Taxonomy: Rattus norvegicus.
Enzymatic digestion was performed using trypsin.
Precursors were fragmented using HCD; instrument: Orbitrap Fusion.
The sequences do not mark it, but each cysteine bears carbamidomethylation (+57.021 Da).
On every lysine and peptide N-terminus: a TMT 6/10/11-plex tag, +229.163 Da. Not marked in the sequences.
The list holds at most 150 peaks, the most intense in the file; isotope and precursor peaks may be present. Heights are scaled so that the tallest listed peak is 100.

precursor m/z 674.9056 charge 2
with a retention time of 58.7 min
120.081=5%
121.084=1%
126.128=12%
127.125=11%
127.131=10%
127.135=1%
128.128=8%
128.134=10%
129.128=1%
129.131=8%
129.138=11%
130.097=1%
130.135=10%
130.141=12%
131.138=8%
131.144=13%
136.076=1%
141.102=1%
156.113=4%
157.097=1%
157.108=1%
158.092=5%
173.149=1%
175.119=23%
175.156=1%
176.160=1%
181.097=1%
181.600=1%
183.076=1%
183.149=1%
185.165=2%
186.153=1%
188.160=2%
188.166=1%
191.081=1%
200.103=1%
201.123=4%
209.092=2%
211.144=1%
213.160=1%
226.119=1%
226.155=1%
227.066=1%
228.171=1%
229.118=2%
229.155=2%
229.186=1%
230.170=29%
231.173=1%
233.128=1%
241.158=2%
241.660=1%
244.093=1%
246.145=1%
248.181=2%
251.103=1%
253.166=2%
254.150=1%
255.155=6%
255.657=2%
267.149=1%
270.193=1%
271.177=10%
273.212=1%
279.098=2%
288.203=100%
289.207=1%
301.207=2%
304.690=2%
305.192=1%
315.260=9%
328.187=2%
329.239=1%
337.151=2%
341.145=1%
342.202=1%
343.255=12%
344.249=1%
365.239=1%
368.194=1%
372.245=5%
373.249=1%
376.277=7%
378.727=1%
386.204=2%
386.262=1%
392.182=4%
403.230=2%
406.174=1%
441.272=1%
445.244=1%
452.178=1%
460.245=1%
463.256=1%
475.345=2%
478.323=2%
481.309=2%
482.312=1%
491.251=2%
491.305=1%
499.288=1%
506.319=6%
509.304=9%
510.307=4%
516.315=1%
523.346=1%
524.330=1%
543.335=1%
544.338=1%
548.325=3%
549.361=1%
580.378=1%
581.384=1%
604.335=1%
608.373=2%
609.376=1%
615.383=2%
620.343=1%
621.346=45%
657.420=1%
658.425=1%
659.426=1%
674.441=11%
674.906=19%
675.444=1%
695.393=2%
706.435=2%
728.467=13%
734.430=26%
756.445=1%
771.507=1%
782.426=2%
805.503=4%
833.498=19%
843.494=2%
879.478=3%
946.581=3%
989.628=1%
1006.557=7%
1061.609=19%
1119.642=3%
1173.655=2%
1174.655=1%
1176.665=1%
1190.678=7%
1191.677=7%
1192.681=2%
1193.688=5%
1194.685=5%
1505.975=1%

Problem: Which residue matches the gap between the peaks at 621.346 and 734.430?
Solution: Gap 113.084: leucine or isoleucine (L/I), residue mass 113.084.

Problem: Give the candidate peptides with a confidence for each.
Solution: LYDLVIDLR, near certain

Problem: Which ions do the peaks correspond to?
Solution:
175.119,y1 +R
288.203,y2 +L
403.230,y3 +D
516.315,y4 +I
615.383,y5 +V
728.467,y6 +L
843.494,y7 +D
1006.557,y8 +Y
343.255,b1 +L
506.319,b2 +Y
621.346,b3 +D
734.430,b4 +L
833.498,b5 +V
946.581,b6 +I
1061.609,b7 +D
157.108,y1-18
158.092,y1-17
270.193,y2-18
271.177,y2-17
386.204,y3-17
499.288,y4-17
315.260,a1
478.323,a2
706.435,a4
805.503,a5
674.906,p(2+)
185.165,internal LV-28
201.123,internal DL-28
213.160,internal LV
229.118,internal DL
251.103,internal YD-28
279.098,internal YD
328.187,internal DLV
342.202,internal IDL
392.182,internal YDL
441.272,internal DLVI
491.251,internal YDLV
136.076,immonium Y
230.170,whole tag
126.128,reporter
127.125,reporter
127.131,reporter
127.135,reporter
128.128,reporter
128.134,reporter
129.128,reporter
129.131,reporter
129.138,reporter
130.135,reporter
130.141,reporter
131.138,reporter
131.144,reporter
231.173,whole tag 13C
289.207,y2 13C